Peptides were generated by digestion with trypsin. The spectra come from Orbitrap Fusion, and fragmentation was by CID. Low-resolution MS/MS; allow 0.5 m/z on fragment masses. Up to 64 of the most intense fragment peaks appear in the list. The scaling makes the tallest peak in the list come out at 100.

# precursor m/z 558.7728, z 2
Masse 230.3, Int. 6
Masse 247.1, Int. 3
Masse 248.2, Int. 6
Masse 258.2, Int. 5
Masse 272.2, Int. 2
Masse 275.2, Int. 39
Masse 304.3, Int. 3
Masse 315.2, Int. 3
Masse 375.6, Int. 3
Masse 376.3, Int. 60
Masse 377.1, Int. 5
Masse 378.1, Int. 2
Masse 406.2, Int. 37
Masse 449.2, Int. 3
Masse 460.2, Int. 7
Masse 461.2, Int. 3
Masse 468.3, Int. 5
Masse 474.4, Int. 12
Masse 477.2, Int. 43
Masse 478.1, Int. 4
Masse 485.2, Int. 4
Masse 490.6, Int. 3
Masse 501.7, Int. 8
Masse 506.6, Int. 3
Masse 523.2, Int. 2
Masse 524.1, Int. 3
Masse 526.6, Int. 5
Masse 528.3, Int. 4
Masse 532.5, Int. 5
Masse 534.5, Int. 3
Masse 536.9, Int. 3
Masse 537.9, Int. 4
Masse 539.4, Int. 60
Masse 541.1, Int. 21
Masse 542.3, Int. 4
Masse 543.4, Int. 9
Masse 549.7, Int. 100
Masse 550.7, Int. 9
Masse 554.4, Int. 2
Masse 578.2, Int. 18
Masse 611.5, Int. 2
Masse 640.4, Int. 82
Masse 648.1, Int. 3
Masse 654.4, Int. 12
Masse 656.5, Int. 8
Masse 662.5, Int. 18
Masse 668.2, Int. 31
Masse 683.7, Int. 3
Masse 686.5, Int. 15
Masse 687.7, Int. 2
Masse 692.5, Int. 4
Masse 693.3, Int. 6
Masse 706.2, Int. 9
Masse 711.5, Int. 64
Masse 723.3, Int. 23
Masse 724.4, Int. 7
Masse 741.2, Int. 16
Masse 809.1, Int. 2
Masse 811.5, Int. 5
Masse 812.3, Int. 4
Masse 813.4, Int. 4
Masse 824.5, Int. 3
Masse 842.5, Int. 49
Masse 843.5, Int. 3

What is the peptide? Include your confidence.
NC[+57.0215]MATYK[+229.1629] [99%]

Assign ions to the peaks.
* 376.3 = y1+ +K[+229.1629]
* 539.4 = y2+ +Y
* 640.4 = y3+ +T
* 711.5 = y4+ +A
* 842.5 = y5+ +M
* 275.2 = b2+ +NC[+57.0215]
* 406.2 = b3+ +M
* 477.2 = b4+ +A
* 578.2 = b5+ +T
* 741.2 = b6+ +Y
* 824.5 = y5-H2O+
* 258.2 = b2-NH3+
* 460.2 = b4-NH3+
* 723.3 = b6-H2O+
* 247.1 = a2+
* 449.2 = a4+
* 549.7 = prec-H2O++
* 478.1 = b4+ isotope
* 843.5 = y5+ isotope

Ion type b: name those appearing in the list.
b2, b3, b4, b5 and b6.

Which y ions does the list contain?
y1, y2, y3, y4 and y5.

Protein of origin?
Uncharacterized protein (PAPYR_829, A0ABQ8UW42), residues 276 to 282.

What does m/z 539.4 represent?
The ion at m/z 539.4 is y2+, corresponding to the last 2 residues (YK), charge 1+.